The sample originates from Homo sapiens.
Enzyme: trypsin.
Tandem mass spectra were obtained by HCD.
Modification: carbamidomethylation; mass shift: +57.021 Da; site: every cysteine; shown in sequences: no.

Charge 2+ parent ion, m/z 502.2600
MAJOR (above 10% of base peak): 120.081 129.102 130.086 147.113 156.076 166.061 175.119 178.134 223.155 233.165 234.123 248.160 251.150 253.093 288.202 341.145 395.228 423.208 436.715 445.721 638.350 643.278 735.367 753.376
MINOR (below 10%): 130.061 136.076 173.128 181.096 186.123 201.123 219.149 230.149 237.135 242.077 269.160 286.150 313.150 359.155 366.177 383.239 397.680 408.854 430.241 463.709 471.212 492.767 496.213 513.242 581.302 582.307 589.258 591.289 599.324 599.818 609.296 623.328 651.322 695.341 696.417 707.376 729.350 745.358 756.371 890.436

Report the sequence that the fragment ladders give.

Since the precursor at m/z 502.2600 has charge 2+, its neutral mass is 1002.505 Da.

y ladder, starting at 19.018 for water plus a proton, read from the C-terminus:
y1 147.113: +128.095 = K
y2 248.160: +101.047 = T
y3 395.228: +147.068 = F
y ion 638.350: +243.122 = possibly D + K, or R + S
y ion 753.376: +115.026 = possibly D
y ion 890.436: +137.060 = H
MH+ - last y ion: 113.08 = L/I

Stepping through the b ions from the N-terminus, beginning from a proton (1.007):
b2 251.150: +250.143 = possibly H + L/I
b3 366.177: +115.027 = possibly D
b ion 609.296: +243.119 = possibly D + K, or G + W, or R + S
b ion 756.371: +147.075 = F
From the last b ion to the whole peptide (MH+, less water): 229.13 = possibly K + T

Result: LH(115.027 Da)(243.119 Da)FTK, incomplete where a mass is shown. L is written for L/I.

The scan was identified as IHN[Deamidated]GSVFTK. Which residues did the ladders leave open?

115.027 Da is N[Deamidated], whose residues add up to 115.027.
243.119 Da is GSV, whose residues add up to 243.122.
Its calculated mass is 1002.513 Da, and the precursor gives 1002.505.

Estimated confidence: 99%
Matched peaks: 120.081 Imm-F, 129.102 y1-18, 130.086 y1-17, 147.113 y1, 223.155 a2, 230.149 y2-18, 248.160 y2, 251.150 b2, 253.093 internal HN[Deamidated], 359.155 internal N[Deamidated]GSV, 366.177 b3, 395.228 y3, 436.715 y8-18(2+), 445.721 y8(2+), 581.302 a6, 591.289 b6-18, 609.296 b6, 638.350 y6, 735.367 y7-18, 753.376 y7, 756.371 b7, 890.436 y8